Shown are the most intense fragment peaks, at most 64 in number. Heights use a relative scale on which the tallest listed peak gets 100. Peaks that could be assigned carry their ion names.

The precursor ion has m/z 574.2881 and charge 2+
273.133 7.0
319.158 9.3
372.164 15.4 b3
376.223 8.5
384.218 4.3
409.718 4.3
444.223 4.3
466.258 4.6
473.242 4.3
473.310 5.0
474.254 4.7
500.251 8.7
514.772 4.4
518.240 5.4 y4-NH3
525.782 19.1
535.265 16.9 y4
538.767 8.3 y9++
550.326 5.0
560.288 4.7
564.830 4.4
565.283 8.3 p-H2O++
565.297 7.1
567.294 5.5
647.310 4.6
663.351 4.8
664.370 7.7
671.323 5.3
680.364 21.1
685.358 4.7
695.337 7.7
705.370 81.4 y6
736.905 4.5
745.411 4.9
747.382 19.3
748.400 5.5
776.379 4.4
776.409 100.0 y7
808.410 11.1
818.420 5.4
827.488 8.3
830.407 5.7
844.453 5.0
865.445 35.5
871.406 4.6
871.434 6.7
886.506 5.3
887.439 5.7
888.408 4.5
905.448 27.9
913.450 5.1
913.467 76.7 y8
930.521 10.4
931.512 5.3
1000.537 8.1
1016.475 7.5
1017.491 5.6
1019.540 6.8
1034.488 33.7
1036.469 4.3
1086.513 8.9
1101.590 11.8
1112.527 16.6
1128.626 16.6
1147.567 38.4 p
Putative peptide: AYHAGISSWR
P(correct): 0.99
Mods: none | Elemental formula: C52H74N16O14 | Mass error: +4.0 ppm | Explained intensity: 42% | Bonds covered: 5 of 9 | Order taken from the database: G5-I6, S7-R10

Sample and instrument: The sample comes from Chryseobacterium nematophagum. Recorded for this sample: material: culture supernatant (secreted proteins); genotype: wild type; time: overnight culture; extract: TCA precipitation. Proteins were cut into peptides with trypsin. Source instrument: timsTOF HT.